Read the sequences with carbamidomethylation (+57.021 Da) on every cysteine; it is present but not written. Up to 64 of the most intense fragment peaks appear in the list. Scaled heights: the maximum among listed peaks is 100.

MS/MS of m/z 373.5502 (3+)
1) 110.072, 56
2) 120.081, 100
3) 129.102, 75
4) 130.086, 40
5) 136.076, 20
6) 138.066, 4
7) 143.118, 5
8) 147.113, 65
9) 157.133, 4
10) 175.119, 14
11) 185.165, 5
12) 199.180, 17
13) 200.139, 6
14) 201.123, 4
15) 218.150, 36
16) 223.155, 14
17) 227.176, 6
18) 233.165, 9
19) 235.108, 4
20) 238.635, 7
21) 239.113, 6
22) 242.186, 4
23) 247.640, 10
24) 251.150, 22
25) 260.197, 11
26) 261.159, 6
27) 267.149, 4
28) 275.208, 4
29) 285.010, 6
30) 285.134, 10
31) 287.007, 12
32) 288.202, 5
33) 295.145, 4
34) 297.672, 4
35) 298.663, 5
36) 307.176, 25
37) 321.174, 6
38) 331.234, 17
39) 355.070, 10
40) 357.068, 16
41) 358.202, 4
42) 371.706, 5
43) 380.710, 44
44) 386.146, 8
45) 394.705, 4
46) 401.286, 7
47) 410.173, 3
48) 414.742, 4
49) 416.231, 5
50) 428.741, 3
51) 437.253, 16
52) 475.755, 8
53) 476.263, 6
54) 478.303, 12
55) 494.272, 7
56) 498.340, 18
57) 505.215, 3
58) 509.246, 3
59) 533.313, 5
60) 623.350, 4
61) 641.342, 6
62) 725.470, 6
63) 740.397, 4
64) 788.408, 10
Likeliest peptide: HLKDFFIAK
P(correct): 0.99
Chemical formula: C55H83N13O12
Matched intensity: 62%
Backbone bonds with an ion: 7 of 8
Precursor neutral mass: 1117.629 Da
Matched peaks: y1 = 147.113; y2 = 218.150; y3 = 331.234; y4 = 478.303; y6 = 740.397; b2 = 251.150; b4 = 494.272; b4(2+) = 247.640; b5 = 641.342; b5(2+) = 321.174; b6 = 788.408; b6(2+) = 394.705; y1-H2O = 129.102; y1-NH3 = 130.086; y2-H2O = 200.139; y2-NH3 = 201.123; b4-H2O = 476.263; b4-H2O(2+) = 238.635; a2 = 223.155; internal FI-CO = 233.165; internal LK = 242.186; internal FI = 261.159; internal FF-CO = 267.149; internal FF = 295.145; internal DFF = 410.173; imm(H) = 110.072; imm(F) = 120.081

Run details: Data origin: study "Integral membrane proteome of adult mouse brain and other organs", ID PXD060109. Sample species: Mus musculus. The sample: genotype: wild type; material: spleen; extract: integral membrane fraction (carbonate-extracted); time: adult. Digestion protease: trypsin.